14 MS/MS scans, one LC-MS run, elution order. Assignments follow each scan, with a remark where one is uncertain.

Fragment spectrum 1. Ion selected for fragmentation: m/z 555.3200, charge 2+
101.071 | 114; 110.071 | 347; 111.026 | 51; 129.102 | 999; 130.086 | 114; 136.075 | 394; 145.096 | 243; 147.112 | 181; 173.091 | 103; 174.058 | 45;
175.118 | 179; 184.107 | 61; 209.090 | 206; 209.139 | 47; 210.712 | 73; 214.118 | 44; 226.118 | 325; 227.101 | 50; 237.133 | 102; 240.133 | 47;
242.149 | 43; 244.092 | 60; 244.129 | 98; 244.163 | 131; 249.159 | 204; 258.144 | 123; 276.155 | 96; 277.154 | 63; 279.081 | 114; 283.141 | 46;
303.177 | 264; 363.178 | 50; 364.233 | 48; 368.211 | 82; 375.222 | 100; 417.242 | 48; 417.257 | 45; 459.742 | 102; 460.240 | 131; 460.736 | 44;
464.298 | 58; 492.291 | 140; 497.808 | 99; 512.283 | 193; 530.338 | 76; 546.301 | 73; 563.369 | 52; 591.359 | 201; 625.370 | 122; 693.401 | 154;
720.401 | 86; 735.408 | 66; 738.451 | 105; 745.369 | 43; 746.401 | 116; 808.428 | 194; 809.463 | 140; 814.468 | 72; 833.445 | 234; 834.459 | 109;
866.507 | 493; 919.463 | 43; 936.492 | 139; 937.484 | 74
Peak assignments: y1 = 147.112; y2 = 276.155; y3 = 375.222; y4 = 512.283; y5 = 625.370; y6 = 738.451; y8 = 866.507; y9 2+ = 497.808; b2 = 244.129; b7 = 735.408; b7 2+ = 368.211; y1-H2O = 129.102; y1-NH3 = 130.086; y2-H2O = 258.144; b2-H2O = 226.118; b2-NH3 = 227.101; b3-H2O = 283.141; internal-GAL = 242.149; internal-LLH = 364.233; imm(H) = 110.071
Leading candidate: DKGALLHVEK
Match confidence: very high
PTMs: none
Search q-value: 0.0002
Probable second peptide in the scan: TAQDYLNKR, 2+, precursor 554.79. Ions: b2 = 173.091; y1 = 175.118; y3 = 417.257; y4 = 530.338; y5 = 693.401; y6 = 808.428; y7 = 936.492

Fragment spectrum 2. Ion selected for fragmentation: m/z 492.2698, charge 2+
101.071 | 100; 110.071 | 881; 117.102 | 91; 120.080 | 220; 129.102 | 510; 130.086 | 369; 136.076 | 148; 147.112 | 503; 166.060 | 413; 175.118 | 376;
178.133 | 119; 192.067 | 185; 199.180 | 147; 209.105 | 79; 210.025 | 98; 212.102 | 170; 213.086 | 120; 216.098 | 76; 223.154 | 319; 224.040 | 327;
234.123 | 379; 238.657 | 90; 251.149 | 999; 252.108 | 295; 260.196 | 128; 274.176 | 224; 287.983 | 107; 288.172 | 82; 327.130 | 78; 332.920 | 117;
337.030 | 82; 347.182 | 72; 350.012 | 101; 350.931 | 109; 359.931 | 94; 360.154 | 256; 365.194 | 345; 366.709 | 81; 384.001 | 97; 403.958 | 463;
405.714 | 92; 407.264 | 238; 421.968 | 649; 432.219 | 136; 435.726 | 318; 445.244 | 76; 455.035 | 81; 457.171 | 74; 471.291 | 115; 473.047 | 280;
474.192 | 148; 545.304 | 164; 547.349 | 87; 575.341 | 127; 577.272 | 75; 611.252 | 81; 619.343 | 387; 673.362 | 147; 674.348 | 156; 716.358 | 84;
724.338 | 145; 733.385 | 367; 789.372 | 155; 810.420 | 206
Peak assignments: y1 = 147.112; y2 = 260.196; y3 = 407.264; y5 = 619.343; y6 = 733.385; y7 2+ = 435.726; b2 = 251.149; b3 = 365.194; b5 = 577.272; b6 = 724.338; y1-H2O = 129.102; y1-NH3 = 130.086; y6-NH3 = 716.358; b3-H2O = 347.182; a2 = 223.154; internal-NPD = 327.130; internal-PDF = 360.154; imm(H) = 110.071; imm(F) = 120.080
Leading candidate: LHNPDFLK
Match confidence: moderate
Other possibilities: LHNPDFIK - very low
Probable second peptide in the scan: AHRPIIDELQER, 3+, precursor 492.93. Ions: y1 = 175.118; b2 = 209.105; y3 = 432.219; y4 = 545.304; b5 = 575.341; y5 = 674.348; y6 = 789.372

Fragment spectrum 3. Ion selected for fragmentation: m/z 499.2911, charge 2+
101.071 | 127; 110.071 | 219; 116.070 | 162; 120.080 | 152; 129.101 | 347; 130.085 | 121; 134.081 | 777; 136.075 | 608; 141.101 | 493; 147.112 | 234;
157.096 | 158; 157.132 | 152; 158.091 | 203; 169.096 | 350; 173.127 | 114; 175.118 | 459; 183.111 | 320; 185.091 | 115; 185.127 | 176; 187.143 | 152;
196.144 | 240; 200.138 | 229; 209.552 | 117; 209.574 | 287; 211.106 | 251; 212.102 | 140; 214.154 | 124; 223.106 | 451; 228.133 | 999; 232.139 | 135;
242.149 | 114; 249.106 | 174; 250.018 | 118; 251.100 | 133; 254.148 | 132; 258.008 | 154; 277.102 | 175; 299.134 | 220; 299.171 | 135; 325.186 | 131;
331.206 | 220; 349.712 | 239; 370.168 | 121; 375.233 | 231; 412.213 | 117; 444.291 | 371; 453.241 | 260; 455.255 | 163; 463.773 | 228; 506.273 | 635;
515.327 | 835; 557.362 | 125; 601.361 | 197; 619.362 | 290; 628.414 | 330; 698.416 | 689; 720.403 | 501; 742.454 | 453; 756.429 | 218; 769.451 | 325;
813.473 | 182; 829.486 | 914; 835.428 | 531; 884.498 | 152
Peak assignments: y1 = 175.118; y2 = 232.139; y3 = 331.206; y4 = 444.291; y5 = 515.327; y6 = 628.414; y7 = 742.454; y8 = 829.486; y9 2+ = 463.773; b2 = 169.096; b4 = 370.168; y1-NH3 = 158.091; y9-NH3 2+ = 455.255; a2 = 141.101; a3 = 228.133; internal-PSN = 299.134; internal-NLA = 299.171
Leading candidate: APSNLAIVGR
Match confidence: very high
PTMs: none
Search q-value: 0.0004

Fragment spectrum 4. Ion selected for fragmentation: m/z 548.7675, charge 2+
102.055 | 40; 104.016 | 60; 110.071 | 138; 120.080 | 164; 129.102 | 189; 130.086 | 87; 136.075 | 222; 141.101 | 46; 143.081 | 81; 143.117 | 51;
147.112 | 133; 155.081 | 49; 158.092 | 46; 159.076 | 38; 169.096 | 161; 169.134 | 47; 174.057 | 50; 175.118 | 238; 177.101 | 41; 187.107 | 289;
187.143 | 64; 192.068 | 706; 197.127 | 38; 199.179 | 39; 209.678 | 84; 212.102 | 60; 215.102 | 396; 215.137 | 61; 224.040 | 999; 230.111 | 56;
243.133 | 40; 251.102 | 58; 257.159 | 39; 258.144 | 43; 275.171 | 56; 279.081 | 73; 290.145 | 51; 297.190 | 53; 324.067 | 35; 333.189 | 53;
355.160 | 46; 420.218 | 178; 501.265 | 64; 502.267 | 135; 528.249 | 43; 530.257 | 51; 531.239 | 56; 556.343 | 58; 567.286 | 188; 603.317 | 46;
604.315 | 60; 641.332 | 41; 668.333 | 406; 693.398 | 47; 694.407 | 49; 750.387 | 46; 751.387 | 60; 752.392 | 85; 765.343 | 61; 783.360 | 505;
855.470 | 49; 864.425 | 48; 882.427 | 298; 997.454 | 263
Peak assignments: y1 = 175.118; y3 = 333.189; y4 = 420.218; y5 = 567.286; y6 = 668.333; y7 = 783.360; y8 = 882.427; y9 = 997.454; b2 = 215.102; y1-NH3 = 158.092; y7-H2O = 765.343; y8-H2O = 864.425; a2 = 187.107; imm(F) = 120.080
Leading candidate: VDVDTFSGTR
Match confidence: very high
PTMs: none
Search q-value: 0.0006

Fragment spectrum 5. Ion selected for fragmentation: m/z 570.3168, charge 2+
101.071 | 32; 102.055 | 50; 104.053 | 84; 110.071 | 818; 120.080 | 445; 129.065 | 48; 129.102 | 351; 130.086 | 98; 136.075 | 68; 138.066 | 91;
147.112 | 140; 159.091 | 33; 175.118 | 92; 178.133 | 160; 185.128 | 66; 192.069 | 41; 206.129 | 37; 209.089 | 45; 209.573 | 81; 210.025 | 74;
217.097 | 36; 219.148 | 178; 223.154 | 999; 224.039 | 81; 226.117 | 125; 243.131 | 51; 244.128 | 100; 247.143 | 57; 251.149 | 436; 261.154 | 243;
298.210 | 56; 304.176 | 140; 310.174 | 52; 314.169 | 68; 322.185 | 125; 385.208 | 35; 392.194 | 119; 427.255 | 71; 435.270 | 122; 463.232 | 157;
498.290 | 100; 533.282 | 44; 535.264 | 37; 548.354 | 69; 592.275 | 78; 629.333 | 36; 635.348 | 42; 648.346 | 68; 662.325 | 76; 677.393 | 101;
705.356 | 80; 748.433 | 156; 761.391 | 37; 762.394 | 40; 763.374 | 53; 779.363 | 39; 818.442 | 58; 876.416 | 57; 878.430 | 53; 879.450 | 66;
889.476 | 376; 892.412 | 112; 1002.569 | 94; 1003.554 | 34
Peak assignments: y1 = 147.112; y2 = 261.154; y3 = 392.194; y4 = 463.232; y5 = 592.275; y6 = 705.356; y7 = 818.442; y8 = 889.476; y9 = 1002.569; b2 = 251.149; b3 = 322.185; b4 = 435.270; b5 = 548.354; b6 = 677.393; b7 = 748.433; y1-H2O = 129.102; y1-NH3 = 130.086; y2-NH3 = 244.128; b3-H2O = 304.176; a2 = 223.154; internal-IA = 185.128; internal-LE = 243.131; internal-IAL = 298.210; internal-LEA = 314.169; internal-ALLE = 427.255; imm(E) = 102.055; imm(M) = 104.053; imm(H) = 110.071
Leading candidate: HIALLEAMNK
Match confidence: very high
PTMs: none
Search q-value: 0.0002

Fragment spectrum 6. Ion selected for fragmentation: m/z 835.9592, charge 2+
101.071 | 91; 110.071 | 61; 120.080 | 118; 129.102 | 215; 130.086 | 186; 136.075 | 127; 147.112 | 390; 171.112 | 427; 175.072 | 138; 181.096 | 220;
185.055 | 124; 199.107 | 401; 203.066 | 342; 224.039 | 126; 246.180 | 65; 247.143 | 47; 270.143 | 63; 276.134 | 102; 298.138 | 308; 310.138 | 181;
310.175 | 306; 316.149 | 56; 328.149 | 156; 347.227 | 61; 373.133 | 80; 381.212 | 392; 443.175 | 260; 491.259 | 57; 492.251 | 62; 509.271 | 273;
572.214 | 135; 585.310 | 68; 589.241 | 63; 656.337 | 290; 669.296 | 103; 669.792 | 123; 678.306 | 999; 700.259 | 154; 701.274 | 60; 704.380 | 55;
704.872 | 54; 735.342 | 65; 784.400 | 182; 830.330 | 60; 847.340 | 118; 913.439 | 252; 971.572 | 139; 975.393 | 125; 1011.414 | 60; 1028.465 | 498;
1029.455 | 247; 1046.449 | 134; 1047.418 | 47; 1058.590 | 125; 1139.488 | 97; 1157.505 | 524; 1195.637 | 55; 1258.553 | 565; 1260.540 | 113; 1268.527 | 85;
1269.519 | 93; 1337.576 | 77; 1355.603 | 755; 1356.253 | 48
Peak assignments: y1 = 147.112; y2 = 246.180; y3 = 347.227; y9 = 971.572; b2 = 247.143; y1-H2O = 129.102; y1-NH3 = 130.086; y13-NH3 2+ = 704.380; imm(Q) = 101.071; imm(H) = 110.071; imm(F) = 120.080
Leading candidate: VFQTHSPVIDSITVK
Match confidence: high
PTMs: none
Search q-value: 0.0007
Probable second peptide in the scan: DSLPTEDEQFQAYK, 2+, precursor 835.88. Ions: b2 = 203.066; y2 = 310.175; b3 = 316.149; y3 = 381.212; y4 = 509.271; y5 = 656.337; y7 = 913.439; y8 = 1028.465; y9 = 1157.505; y10 = 1258.553; y11 = 1355.603

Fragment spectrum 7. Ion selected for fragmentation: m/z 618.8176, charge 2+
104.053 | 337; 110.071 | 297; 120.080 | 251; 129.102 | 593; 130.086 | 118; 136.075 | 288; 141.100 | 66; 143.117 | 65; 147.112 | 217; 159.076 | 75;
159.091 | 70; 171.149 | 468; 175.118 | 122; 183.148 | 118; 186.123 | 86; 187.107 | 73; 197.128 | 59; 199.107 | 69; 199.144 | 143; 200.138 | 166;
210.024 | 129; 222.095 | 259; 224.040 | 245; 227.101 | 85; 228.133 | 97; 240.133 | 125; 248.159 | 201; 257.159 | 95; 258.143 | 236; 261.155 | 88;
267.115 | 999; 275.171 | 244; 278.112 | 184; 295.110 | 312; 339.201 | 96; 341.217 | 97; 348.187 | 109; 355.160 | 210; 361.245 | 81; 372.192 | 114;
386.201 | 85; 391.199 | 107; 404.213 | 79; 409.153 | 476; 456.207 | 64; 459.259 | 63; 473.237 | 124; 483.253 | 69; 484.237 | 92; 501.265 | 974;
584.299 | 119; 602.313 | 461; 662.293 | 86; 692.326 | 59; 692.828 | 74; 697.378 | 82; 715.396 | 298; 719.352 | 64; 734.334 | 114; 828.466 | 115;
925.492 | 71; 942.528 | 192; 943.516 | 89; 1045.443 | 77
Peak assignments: y1 = 147.112; y2 = 275.171; y3 = 404.213; y4 = 501.265; y5 = 602.313; y6 = 715.396; y8 = 942.528; b2 = 295.110; b3 = 409.153; y1-H2O = 129.102; y1-NH3 = 130.086; y2-H2O = 257.159; y2-NH3 = 258.143; y3-H2O = 386.201; y4-H2O = 483.253; y4-NH3 = 484.237; y5-H2O = 584.299; y8-NH3 = 925.492; a2 = 267.115; internal-TP = 199.107; internal-NL-CO = 200.138; internal-PE = 227.101; internal-NL = 228.133; internal-YN = 278.112; internal-NLL = 341.217; internal-PEQ = 355.160; internal-YNL = 391.199; internal-TPEQ = 456.207; imm(M) = 104.053; imm(Y) = 136.075
Leading candidate: MYNLLTPEQK
Match confidence: very high
PTMs: none
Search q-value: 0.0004

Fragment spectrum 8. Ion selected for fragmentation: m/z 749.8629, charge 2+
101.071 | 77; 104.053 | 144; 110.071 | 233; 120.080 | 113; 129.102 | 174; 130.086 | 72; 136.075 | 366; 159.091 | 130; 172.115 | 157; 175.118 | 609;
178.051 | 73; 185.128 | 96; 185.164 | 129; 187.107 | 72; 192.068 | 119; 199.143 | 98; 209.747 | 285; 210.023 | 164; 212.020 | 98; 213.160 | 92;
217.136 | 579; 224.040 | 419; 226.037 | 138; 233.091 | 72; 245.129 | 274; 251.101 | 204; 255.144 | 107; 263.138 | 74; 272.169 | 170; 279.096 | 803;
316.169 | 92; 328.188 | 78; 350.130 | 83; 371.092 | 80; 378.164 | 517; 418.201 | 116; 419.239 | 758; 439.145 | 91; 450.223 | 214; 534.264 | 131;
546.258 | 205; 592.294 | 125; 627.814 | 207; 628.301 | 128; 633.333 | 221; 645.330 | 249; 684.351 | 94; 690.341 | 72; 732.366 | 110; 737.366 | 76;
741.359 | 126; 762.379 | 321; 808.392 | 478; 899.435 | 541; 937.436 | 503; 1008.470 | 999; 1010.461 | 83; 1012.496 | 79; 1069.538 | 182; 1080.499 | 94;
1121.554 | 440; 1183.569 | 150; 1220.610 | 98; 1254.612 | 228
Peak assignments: y1 = 175.118; y3 = 418.201; y4 = 546.258; y5 = 645.330; y6 = 808.392; y7 = 937.436; y8 = 1008.470; y9 = 1121.554; b2 = 279.096; b3 = 378.164; y5-NH3 = 628.301; a2 = 251.101; internal-LA = 185.128; internal-VL-CO = 185.164; internal-VL = 213.160; internal-YV = 263.138; internal-DVL = 328.188; imm(Q) = 101.071; imm(Y) = 136.075
Leading candidate: YDVLAEYVQQDR
Match confidence: very high
PTMs: none
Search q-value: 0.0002

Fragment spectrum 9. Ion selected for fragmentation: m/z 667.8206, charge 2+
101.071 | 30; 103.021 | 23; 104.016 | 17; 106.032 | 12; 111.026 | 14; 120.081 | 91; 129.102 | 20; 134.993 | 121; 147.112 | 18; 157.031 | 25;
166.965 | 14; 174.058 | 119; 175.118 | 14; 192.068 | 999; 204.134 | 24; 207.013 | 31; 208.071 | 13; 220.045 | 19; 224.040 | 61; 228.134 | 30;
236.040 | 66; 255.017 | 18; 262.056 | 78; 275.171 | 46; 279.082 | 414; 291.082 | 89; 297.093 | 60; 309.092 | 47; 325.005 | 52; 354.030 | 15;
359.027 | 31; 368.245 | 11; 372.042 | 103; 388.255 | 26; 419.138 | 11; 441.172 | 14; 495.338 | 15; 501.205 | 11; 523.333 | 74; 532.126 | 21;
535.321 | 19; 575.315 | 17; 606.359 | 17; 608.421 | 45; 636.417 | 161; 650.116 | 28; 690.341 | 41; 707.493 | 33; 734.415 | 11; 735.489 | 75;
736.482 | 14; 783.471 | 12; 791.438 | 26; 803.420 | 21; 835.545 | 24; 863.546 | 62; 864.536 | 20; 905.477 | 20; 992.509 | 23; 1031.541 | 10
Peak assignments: y1 = 175.118; y5 = 575.315; y6 = 690.341; y7 = 803.420; y9 = 1031.541; b4 = 419.138
Leading candidate: SSEDLLDLAESR
Match confidence: high
PTMs: none
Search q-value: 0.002
Probable second peptide in the scan: VRAPVIVQFSNGGAAFIAGK, 3+, precursor 668.04. Ions: y1 = 147.112; y2 = 204.134; y3 = 275.171; y4 = 388.255; b5 = 523.333; y5 = 535.321; y6 = 606.359; b6 = 636.417; y8 = 734.415; b7 = 735.489; y9 = 791.438; b8 = 863.546; y10 = 905.477; y11 = 992.509

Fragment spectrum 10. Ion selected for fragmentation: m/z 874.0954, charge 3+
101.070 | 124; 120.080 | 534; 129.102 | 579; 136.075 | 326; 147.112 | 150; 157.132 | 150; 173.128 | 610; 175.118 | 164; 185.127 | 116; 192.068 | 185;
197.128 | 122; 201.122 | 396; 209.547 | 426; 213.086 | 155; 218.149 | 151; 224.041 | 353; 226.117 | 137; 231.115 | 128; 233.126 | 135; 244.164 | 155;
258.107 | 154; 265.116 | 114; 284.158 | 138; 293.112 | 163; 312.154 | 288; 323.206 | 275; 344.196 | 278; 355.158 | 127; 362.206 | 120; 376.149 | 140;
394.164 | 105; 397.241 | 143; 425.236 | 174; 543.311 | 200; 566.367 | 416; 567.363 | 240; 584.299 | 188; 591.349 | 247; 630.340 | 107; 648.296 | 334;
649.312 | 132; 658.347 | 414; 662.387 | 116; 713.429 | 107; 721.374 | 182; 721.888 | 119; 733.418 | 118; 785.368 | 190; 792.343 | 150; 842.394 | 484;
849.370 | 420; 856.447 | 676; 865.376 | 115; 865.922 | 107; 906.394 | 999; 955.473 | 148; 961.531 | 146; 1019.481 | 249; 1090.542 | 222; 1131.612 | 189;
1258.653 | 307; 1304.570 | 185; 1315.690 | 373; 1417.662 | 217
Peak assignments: y1 = 147.112; y2 = 218.149; y6 = 648.296; y8 = 792.343; y9 = 849.370; y10 = 906.394; y11 = 1019.481; b3 = 258.107; b12 = 1304.570; b13 = 1417.662; y1-H2O = 129.102; y2-NH3 = 201.122; y6-CH4SO = 584.299; y9-CH4SO = 785.368; y10-CH4SO = 842.394; y11-CH4SO = 955.473; a2 = 101.070; internal-PDV = 312.154; internal-PDVI = 425.236; imm(F) = 120.080
Leading candidate: GAEQMNSFKPDVIIALGGGSPM[+15.9949]DAAK
Match confidence: high
PTMs: oxidation on M22
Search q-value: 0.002
Probable second peptide in the scan: LTFAPQEDIAAPYIAK, 2+, precursor 874.47. Ions: b3 = 362.206; y5 = 591.349; b6 = 658.347; y6 = 662.387; y7 = 733.418; y9 = 961.531

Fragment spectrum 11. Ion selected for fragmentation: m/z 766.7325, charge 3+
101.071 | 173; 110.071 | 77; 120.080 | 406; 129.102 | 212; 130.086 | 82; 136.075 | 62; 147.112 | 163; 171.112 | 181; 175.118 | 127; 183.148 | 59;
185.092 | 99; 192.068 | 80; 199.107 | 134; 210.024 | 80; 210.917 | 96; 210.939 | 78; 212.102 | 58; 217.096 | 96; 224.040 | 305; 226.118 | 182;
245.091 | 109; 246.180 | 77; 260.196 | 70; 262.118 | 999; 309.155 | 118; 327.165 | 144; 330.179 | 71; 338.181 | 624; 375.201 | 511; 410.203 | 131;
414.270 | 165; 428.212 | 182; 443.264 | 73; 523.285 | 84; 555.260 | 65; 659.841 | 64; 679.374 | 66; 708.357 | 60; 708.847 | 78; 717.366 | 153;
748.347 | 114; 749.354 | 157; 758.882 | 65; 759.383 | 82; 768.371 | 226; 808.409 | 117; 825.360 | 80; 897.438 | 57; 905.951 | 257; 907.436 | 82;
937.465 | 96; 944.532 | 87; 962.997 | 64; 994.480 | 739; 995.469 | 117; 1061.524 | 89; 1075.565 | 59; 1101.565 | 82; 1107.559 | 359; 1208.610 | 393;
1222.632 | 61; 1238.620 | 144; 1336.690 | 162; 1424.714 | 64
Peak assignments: y1 = 147.112; y2 = 246.180; y4 = 414.270; y10 = 1101.565; y17 2+ = 905.951; b2 = 262.118; b3 = 375.201; y1-H2O = 129.102; y1-NH3 = 130.086; y17-NH3 2+ = 897.438; b2-NH3 = 245.091; internal-VHT = 338.181; imm(H) = 110.071; imm(F) = 120.080
Leading candidate: FNLLPSMASVHTELENTPAVK
Match confidence: high
PTMs: none
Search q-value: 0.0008

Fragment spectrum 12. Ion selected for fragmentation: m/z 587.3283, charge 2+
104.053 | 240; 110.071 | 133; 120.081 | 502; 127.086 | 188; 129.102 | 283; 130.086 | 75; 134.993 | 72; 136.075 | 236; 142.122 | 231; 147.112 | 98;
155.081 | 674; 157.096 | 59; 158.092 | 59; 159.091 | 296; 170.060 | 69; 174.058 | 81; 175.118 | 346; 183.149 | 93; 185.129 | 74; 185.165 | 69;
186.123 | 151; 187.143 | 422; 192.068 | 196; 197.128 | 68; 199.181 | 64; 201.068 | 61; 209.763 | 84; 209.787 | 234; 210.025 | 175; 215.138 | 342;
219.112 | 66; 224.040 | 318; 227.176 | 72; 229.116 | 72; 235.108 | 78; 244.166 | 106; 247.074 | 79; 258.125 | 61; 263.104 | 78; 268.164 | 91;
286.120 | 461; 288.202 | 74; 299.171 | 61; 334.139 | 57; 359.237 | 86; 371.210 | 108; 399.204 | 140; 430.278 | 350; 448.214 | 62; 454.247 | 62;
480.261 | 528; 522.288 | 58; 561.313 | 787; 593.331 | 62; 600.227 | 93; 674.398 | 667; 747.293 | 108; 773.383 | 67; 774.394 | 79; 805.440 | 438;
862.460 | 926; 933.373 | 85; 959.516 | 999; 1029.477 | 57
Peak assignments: y1 = 175.118; y2 = 288.202; y3 = 359.237; y4 = 430.278; y5 = 561.313; y6 = 674.398; y7 = 805.440; y8 = 862.460; y9 = 959.516; y9 2+ = 480.261; b2 = 215.138; y1-NH3 = 158.092; b2-H2O = 197.128; a2 = 187.143; internal-PG-CO = 127.086; internal-PG = 155.081; internal-AL = 185.129; internal-PGM = 286.120; internal-PGML = 399.204; imm(M) = 104.053
Leading candidate: ITPGMLMAALR
Match confidence: very high
PTMs: none
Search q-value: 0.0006

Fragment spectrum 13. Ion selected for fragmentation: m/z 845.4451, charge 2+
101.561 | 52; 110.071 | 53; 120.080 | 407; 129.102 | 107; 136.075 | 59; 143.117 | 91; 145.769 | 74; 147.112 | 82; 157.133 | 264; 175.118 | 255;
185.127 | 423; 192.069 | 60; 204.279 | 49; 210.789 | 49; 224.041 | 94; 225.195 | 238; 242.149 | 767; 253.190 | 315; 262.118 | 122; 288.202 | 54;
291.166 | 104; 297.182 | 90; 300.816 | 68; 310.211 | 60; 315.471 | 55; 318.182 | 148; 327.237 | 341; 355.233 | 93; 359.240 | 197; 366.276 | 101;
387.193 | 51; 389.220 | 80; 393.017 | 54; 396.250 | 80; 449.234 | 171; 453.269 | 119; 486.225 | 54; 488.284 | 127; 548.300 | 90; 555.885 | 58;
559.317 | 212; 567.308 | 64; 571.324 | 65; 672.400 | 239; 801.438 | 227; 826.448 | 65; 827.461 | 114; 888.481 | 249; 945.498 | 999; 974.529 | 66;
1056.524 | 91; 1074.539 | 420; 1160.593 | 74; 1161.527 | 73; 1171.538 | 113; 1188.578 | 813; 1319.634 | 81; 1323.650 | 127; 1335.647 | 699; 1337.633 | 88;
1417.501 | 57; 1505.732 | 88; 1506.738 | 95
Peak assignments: y1 = 175.118; y2 = 288.202; y3 = 359.240; y4 = 488.284; y5 = 559.317; y6 = 672.400; y7 = 801.438; y8 = 888.481; y9 = 945.498; y10 = 1074.539; y11 = 1188.578; y12 = 1335.647; b2 = 185.127; b3 = 242.149; b4 = 355.233; y10-H2O = 1056.524; a2 = 157.133; a4 = 327.237; internal-FN = 262.118; internal-GLF = 318.182; imm(F) = 120.080
Leading candidate: ALGLFNEGSELAEALR
Match confidence: very high
PTMs: none
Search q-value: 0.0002

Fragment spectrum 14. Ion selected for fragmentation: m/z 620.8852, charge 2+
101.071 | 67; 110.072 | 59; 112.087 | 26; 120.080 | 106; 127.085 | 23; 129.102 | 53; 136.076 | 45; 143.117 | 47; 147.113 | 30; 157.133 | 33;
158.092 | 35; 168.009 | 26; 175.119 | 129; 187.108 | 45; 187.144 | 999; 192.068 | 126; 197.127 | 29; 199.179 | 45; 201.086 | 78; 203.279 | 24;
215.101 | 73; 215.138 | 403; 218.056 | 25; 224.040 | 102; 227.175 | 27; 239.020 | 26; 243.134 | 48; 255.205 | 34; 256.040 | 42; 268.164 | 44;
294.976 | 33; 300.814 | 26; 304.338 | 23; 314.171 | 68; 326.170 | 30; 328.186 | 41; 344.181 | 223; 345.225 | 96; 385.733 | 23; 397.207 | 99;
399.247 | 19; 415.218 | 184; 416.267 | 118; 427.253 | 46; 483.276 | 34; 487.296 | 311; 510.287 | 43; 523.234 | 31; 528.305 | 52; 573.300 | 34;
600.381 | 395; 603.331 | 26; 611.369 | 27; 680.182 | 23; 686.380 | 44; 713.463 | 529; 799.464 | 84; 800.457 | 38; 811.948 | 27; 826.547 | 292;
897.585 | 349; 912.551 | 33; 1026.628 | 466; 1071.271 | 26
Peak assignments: y1 = 175.119; y3 = 345.225; y5 = 487.296; y6 = 600.381; y7 = 713.463; y8 = 826.547; y9 = 897.585; y10 = 1026.628; b2 = 215.138; b3 = 344.181; b4 = 415.218; b5 = 528.305; y1-NH3 = 158.092; b2-H2O = 197.127; b3-H2O = 326.170; b4-H2O = 397.207; b5-H2O = 510.287; a2 = 187.144; internal-IL-CO = 199.179; internal-EA = 201.086; internal-IL = 227.175; internal-LE = 243.134; internal-LEA = 314.171; internal-LEAI = 427.253; imm(R-NH3) = 112.087
Leading candidate: TLEAILLAAGLR
Match confidence: very high
PTMs: none
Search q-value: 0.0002

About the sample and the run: Peptides were generated by digestion with trypsin. MS instrument: Q Exactive HF.